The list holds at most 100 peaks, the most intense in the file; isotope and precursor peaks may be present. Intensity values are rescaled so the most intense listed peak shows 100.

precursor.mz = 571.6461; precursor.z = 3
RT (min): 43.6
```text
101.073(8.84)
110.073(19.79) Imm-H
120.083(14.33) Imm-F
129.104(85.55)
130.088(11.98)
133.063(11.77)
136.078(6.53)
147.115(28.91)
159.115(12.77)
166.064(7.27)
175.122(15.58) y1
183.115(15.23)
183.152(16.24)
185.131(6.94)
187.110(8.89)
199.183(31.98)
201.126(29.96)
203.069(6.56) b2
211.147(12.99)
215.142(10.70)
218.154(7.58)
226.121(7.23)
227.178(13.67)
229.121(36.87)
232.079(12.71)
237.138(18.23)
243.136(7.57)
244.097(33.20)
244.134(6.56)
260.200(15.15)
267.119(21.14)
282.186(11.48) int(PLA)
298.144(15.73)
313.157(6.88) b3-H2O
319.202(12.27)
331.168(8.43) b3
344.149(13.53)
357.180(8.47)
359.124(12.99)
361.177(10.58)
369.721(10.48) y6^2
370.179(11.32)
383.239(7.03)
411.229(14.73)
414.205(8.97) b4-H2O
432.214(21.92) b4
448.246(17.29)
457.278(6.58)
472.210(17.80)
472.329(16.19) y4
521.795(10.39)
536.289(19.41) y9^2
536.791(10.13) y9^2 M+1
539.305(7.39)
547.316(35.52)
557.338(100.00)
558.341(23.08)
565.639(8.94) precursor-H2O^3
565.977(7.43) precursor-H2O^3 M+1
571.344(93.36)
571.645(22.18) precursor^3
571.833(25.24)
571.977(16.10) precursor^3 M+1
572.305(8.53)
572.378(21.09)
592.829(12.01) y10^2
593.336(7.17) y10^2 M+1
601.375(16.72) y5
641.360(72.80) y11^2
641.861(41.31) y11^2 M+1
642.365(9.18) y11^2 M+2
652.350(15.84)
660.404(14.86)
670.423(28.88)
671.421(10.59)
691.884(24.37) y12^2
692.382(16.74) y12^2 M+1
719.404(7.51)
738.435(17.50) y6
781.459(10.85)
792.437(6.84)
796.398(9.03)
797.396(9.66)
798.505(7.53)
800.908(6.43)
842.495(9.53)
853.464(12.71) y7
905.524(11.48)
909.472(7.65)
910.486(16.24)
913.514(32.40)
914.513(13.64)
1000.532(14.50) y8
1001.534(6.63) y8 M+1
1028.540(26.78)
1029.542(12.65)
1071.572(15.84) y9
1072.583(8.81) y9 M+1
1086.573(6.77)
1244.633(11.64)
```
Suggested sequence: SDKTPLAFDHEAIIR - near certain, 99%
Elemental formula: C76H121N21O24
Matched intensity: 29%
Bond coverage: 11 of 14
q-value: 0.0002
From protein: NUDIX hydrolase (CKN69_05905, A0A7Z8G542)
Protein's organism: Carnobacterium divergens
Precursor neutral mass: 1711.916 Da
Order not fixed by the main ion series: S1-D2, A12-I14

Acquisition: Sample conditions: material: bacterial cells; medium: meat simulation medium; time: exponential growth phase. Proteins were subjected to digestion with trypsin. These are HCD spectra acquired on Q Exactive HF-X.